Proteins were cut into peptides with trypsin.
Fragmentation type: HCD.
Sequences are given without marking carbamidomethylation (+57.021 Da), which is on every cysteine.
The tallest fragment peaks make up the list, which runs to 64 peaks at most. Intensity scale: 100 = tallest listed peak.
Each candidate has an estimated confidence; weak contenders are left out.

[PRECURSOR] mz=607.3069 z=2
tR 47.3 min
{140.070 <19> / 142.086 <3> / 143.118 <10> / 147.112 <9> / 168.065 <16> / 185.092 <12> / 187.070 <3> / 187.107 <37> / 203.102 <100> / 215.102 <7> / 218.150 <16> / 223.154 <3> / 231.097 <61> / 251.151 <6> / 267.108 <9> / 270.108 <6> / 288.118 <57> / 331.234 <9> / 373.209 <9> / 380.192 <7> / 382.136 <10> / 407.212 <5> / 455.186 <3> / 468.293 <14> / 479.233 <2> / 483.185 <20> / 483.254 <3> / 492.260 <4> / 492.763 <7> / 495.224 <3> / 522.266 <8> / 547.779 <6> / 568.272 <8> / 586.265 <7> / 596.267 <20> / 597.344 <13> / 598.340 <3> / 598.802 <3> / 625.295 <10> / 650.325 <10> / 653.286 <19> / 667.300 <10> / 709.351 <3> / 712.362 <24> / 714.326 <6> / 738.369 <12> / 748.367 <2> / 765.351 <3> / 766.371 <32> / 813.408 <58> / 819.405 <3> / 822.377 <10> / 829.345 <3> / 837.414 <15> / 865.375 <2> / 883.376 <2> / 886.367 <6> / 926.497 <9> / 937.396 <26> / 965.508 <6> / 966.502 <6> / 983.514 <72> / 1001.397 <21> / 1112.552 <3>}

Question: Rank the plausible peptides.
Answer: TEGLTDEHIAK
Estimated confidence: high, 99%

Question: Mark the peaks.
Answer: 147.112 = y1, 187.070 = EG internal, 203.102 = a2, 218.150 = y2, 223.154 = HI-CO internal, 231.097 = b2, 251.151 = HI internal, 267.108 = EH internal, 270.108 = b3-H2O, 288.118 = b3, 331.234 = y3, 380.192 = EHI internal, 382.136 = DEH internal, 407.212 = y7++, 468.293 = y4, 483.185 = TDEH internal, 483.254 = y9-H2O++, 492.260 = y9++, 547.779 = y10-H2O++, 712.362 = y6, 813.408 = y7, 865.375 = b8-H2O, 883.376 = b8, 926.497 = y8, 965.508 = y9-H2O, 983.514 = y9, 1112.552 = y10
Apparently also in the isolation window: DVDGDQTYM[Oxidation]R, 2+, precursor 608.25. Ions: 215.102 = b2, 586.265 = y4, 714.326 = y5, 829.345 = y6, 886.367 = y7, 1001.397 = y8